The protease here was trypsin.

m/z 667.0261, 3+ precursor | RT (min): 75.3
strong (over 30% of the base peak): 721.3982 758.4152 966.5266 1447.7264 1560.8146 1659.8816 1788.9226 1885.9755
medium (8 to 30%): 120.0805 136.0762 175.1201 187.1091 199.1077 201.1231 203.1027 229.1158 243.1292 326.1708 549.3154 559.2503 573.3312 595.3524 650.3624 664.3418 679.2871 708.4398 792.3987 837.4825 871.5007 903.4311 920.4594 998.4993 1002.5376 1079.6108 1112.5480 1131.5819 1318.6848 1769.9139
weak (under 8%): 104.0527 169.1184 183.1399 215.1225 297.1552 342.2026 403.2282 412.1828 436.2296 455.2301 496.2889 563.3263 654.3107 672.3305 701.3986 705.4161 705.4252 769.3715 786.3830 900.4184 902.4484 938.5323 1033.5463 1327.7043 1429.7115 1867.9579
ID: unidentified